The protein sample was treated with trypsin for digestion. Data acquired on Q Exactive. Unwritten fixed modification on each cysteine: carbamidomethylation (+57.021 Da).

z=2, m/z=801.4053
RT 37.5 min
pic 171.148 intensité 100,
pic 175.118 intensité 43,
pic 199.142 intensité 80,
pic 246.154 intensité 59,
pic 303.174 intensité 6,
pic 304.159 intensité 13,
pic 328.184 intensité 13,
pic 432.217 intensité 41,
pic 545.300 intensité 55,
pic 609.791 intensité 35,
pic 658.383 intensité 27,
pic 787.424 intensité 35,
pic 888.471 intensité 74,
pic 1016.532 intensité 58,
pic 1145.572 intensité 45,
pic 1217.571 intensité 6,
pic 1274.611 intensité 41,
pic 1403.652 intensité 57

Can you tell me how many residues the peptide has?
The peptide is 13 residues long.

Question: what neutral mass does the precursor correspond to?
1600.796 Da, calculated as (m/z − 1.00728) × 2.

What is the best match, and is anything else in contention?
{"VVEEEQTQ(deam)LLQER": 0.99}

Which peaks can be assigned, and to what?
175.118 = y1, 304.159 = y2, 432.217 = y3, 545.300 = y4, 658.383 = y5, 787.424 = y6, 888.471 = y7, 1016.532 = y8, 1145.572 = y9, 1274.611 = y10, 1403.652 = y11, 199.142 = b2, 328.184 = b3, 171.148 = a2

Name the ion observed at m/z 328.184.
It is b3 at m/z 328.184: the first 3 residues (VVE), charge 1+.